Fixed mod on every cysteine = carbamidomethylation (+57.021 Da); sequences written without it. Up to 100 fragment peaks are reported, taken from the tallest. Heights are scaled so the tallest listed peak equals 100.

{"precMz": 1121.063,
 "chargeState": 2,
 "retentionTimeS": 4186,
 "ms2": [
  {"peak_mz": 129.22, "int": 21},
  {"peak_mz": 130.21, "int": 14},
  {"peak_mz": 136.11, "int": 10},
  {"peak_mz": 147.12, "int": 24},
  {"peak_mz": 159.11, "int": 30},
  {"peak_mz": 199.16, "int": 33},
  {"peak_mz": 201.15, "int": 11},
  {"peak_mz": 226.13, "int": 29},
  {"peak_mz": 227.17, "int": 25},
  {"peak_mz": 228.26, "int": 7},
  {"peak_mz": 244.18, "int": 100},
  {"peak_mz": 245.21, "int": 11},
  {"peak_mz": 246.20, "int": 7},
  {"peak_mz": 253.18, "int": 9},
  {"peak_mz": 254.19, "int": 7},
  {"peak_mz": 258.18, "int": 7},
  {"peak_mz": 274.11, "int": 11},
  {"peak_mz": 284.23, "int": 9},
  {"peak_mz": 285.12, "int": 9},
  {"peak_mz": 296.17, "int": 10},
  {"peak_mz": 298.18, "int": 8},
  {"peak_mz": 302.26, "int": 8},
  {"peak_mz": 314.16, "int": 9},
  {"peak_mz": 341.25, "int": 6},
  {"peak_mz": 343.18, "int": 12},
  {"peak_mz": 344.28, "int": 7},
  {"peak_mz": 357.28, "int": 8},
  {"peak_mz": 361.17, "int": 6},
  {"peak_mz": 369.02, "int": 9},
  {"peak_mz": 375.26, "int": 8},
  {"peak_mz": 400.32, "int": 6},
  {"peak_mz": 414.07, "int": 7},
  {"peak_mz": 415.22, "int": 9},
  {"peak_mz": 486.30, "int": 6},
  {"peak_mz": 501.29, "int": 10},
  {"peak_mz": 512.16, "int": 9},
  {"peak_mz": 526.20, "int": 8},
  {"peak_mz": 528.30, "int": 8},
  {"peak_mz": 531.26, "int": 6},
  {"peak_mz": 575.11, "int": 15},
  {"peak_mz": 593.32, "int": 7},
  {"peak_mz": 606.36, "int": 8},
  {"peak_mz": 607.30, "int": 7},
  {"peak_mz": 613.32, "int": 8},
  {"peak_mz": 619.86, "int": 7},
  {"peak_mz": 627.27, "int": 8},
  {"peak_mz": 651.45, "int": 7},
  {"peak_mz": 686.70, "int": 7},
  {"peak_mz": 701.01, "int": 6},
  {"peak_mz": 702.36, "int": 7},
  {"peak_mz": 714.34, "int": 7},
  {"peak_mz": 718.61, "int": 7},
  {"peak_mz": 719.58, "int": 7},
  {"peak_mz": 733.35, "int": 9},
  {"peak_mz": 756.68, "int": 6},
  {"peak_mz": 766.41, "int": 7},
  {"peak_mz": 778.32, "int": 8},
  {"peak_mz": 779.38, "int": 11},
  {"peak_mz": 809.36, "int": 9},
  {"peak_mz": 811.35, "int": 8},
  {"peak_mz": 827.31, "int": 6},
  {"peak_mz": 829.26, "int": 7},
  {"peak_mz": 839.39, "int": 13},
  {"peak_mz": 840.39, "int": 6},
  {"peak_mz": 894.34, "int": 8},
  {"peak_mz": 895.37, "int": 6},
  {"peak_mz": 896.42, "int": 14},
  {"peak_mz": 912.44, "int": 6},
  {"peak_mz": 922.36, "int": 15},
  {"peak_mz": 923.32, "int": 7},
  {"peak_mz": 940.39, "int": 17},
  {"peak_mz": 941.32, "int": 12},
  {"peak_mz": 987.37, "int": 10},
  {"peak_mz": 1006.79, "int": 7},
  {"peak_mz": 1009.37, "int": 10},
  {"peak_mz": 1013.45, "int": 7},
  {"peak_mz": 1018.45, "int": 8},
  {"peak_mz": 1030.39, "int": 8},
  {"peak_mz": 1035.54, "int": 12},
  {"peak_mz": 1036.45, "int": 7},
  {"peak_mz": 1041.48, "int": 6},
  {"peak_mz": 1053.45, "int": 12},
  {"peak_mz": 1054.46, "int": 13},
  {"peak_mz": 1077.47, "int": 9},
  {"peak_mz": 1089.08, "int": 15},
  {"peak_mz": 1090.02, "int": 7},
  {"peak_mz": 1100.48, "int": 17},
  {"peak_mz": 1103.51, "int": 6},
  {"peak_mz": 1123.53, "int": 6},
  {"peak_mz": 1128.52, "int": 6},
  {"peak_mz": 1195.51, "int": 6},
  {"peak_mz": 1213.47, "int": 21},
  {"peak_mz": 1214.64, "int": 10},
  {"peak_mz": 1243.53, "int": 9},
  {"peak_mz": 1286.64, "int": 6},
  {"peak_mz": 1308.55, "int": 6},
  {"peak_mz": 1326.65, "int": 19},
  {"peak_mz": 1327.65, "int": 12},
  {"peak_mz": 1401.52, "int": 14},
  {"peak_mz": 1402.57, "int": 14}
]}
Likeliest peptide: LLSASDDHTICLWDISAVPK (very high)
Calculated monoisotopic mass: 2240.1147 Da
Share of listed intensity explained: 45%
Backbone bonds with an ion: 12 of 19
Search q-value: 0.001
Interpreted peaks: 147.12 y1; 159.11 immonium W; 199.16 a2; 226.13 y2-H2O; 227.17 b2; 244.18 y2; 296.17 b3-H2O; 314.16 b3; 343.18 y3; 357.28 a4; 501.29 y5; 651.45 y11++; 702.36 b7; 811.35 a8; 839.39 b8; 840.39 b8 isotope; 912.44 a9; 922.36 b9-H2O; 923.32 b9-H2O isotope; 940.39 b9; 941.32 b9 isotope; 1035.54 b10-H2O; 1036.45 b10-H2O isotope; 1053.45 b10; 1195.51 b11-H2O; 1213.47 b11; 1214.64 b11 isotope; 1308.55 b12-H2O; 1326.65 b12; 1327.65 b12 isotope

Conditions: The sample was sourced from Homo sapiens. Conditions of this sample: run type: fraction series; strain: HCCLM3; material: cultured cells; health: hepatocellular carcinoma; medium: DMEM with 10% fetal bovine serum; extract: whole-cell lysate tryptic peptides, high-pH reversed-phase fractionated; fraction: 6. The protease here was trypsin. How were the spectra acquired? On Q Exactive HF, using HCD. Fragments were measured at unit resolution, so match them within 0.5 m/z.